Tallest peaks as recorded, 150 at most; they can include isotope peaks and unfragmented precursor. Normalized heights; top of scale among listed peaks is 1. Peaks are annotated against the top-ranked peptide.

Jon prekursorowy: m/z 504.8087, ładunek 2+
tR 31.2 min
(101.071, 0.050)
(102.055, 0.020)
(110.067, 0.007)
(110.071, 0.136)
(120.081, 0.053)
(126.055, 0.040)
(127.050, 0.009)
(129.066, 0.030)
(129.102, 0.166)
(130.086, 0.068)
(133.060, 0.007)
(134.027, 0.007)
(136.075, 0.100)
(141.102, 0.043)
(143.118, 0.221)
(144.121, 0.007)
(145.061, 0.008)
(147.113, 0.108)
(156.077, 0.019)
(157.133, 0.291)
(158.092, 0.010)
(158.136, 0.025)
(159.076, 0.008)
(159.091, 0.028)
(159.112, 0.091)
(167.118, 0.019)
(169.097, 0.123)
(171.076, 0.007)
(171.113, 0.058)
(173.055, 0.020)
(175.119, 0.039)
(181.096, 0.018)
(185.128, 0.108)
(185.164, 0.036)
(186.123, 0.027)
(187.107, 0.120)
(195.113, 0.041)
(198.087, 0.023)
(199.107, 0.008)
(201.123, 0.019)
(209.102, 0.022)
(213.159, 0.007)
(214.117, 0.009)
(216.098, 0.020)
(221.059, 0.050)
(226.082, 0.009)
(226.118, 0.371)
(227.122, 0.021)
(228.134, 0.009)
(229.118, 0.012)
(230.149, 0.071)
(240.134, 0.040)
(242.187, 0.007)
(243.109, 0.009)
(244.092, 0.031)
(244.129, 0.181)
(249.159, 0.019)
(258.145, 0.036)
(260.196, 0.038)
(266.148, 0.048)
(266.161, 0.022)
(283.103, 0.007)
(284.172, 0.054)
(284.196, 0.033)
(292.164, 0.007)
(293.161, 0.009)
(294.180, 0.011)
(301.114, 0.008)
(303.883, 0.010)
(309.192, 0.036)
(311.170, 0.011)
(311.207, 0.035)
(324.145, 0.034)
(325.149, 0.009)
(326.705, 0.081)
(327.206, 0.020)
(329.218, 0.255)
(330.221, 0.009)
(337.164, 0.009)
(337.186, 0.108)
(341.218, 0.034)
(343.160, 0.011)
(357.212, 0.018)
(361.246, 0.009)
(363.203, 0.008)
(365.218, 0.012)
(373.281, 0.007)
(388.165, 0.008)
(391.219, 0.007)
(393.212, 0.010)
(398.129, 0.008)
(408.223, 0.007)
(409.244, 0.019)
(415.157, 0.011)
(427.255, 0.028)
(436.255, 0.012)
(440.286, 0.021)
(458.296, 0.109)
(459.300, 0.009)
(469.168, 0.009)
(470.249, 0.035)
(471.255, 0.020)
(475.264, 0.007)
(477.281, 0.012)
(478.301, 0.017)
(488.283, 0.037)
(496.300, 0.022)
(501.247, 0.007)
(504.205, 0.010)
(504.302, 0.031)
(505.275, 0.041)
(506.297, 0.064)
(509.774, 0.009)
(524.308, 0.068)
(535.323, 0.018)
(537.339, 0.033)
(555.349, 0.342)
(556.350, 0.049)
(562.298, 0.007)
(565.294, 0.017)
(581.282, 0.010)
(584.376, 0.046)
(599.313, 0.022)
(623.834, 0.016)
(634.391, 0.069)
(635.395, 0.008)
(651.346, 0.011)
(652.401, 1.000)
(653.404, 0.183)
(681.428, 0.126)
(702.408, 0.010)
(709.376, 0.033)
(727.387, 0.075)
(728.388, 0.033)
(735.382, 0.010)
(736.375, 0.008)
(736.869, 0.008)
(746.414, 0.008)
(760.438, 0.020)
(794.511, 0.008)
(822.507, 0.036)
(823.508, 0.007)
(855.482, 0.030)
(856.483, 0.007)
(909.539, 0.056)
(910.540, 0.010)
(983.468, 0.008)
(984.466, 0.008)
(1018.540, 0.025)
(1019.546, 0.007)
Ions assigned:
| m/z | ion |
|---|---|
| 147.113 | y1 |
| 260.196 | y2 |
| 361.246 | y3 |
| 458.296 | y4 |
| 555.349 | y5 |
| 652.401 | y6 |
| 326.705 | y6^2 |
| 822.507 | y8 |
| 909.539 | y9 |
| 187.107 | b2 |
| 244.129 | b3 |
| 357.212 | b4 |
| 129.102 | y1-H2O |
| 130.086 | y1-NH3 |
| 242.187 | y2-H2O |
| 440.286 | y4-H2O |
| 537.339 | y5-H2O |
| 634.391 | y6-H2O |
| 169.097 | b2-H2O |
| 226.118 | b3-H2O |
| 436.255 | b5-H2O |
| 159.112 | a2 |
| 329.218 | a4 |
| 127.050 | internal-SG-H2O |
| 143.118 | internal-GI-CO |
| 145.061 | internal-SG |
| 167.118 | internal-PP-CO |
| 171.113 | internal-GI |
| 181.096 | internal-PT-H2O |
| 195.113 | internal-PP |
| 199.107 | internal-PT |
| 240.134 | internal-SGI-H2O |
| 258.145 | internal-SGI |
| 292.164 | internal-PPP |
| 365.218 | internal-GIPP |
| 393.212 | internal-PPPT |
| 409.244 | internal-PPTL |
| 506.297 | internal-PPPTL |
| 144.121 | internal-GI-CO+i |
| 227.122 | b3-H2O+i |
| 327.206 | y6^2+i |
| 330.221 | a4+i |
| 459.300 | y4+i |
| 556.350 | y5+i |
| 635.395 | y6-H2O+i |
| 653.404 | y6+i |
| 823.508 | y8+i |
| 910.540 | y9+i |
Candidate: VSGIPPPTLK (0.99)
PTMs: none | Molecular formula: C47H81N11O13 | Cleavages seen: 9 of 9 | Protein: Titin (TTN, Q8WZ42) | Taxon: Homo sapiens | Neutral mass: 1007.603 Da | Order taken from the database: none
Likely co-fragmented peptide: AIVAGDQNVEYKGTVWHK [z=4] - b2 185.128, y2 284.172, b3 284.196, y3 470.249, y6 727.387, y7 855.482, y8 1018.540

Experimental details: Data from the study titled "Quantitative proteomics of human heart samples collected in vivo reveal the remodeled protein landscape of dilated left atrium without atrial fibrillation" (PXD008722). Sampled organism(s): Homo sapiens. Sample details: material: right atrium biopsy; clinical group: mitral valve regurgitation; fraction: 4. Proteolysis was carried out with trypsin. Precursors were fragmented using HCD; instrument: Q Exactive.